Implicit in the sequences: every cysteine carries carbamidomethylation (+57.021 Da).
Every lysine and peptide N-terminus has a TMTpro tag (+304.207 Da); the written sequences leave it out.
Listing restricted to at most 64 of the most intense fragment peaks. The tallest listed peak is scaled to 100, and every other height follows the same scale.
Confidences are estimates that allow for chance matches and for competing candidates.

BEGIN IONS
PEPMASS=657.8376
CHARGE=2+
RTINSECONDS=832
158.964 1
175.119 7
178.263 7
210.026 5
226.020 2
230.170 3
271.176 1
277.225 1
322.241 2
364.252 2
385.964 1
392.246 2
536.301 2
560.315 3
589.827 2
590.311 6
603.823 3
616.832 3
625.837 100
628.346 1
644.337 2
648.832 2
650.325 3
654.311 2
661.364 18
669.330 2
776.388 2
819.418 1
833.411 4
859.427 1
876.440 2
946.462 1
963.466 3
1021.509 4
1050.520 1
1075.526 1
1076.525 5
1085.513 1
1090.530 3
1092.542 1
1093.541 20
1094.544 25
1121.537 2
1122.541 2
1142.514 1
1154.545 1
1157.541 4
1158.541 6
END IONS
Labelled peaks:
175.119 y1 +R
560.315 y6
661.364 y7 +T
776.388 y8 +D
392.246 b1 +S
654.311 b3 +M[Oxidation]D
271.176 y2-NH3
644.337 y7-NH3
859.427 y9-CH4SO
590.311 b3-CH4SO
819.418 b6-CH4SO
876.440 b7-CH4SO
963.466 b8-CH4SO
1122.541 b9-H2O
364.252 a1
625.837 prec-CH4SO++
648.832 prec-H2O++
Call: SM[Oxidation]DTGAGSIR, 99%
Mods: oxidation on M2 | Monoisotopic mass: 1313.6570 Da | Protein's organism: Mus musculus | Precursor neutral mass: 1313.661 Da | Order not shown by the fragments: G5-I9

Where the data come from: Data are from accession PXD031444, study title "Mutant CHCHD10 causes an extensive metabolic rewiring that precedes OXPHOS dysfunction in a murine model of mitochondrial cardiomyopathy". Sample: Mus musculus. Cleavage enzyme: trypsin. Spectra were recorded on Orbitrap Fusion Lumos using HCD fragmentation.